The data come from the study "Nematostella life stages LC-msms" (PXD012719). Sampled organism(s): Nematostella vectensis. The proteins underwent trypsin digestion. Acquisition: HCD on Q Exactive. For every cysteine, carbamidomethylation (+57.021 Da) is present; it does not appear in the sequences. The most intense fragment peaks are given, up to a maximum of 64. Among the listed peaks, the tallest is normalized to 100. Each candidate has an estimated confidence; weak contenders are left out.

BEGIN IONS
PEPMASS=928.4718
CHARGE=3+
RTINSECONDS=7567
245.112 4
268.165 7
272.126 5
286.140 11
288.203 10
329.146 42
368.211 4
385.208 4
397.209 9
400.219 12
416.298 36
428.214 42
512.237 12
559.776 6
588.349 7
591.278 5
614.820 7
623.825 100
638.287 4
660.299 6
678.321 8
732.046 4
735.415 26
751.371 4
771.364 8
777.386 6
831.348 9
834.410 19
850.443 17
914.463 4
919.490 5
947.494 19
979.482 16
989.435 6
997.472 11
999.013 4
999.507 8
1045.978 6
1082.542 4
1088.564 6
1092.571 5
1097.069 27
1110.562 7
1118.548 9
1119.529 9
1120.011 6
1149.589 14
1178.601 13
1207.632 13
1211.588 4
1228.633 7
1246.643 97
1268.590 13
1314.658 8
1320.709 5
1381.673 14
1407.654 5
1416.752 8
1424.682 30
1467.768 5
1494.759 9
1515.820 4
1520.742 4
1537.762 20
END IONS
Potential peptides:
* (carb)-IGDVYPVGHTADVGIPGLEDFGDLRK | probable, 85%
* other | unlikely, 15%
Formula: C124H191N33O40 | Calculated monoisotopic mass: 2782.3926 Da | Cleavages seen: 15 of 25 | Protein: Calponin-homology (CH) domain-containing protein (NEMVEDRAFT_v1g239614, A7RNL3) | Species: Nematostella vectensis | Observed mass: 2782.394 Da | Order taken from the database: I1-D3, P6-V7, G8-D12, G22-D23, L24-K26
Matched peaks:
ion	m/z
y11++	623.825
y11	1246.643
b3	329.146
b4	428.214
y3	416.298
b14	1424.682
y21++	1097.069
y6	735.415
b15	1537.762
y7	850.443
y8	979.482
y10	1149.589
b12	1268.590
y22++	1178.601
a4	400.219
internal-PGLED	512.237
internal-ADV	286.140
internal-PGLE	397.209
y13	1416.752
y19++ isotope	999.507
internal-GIP	268.165
y5	588.349
y11-H2O	1228.633
y11-H2O++	614.820
y21-NH3++	1088.564
b5	591.278
y9	1092.571
internal-GDV	272.126
y19++	999.013
y14	1515.820
y6++	368.211
internal-DVGI	385.208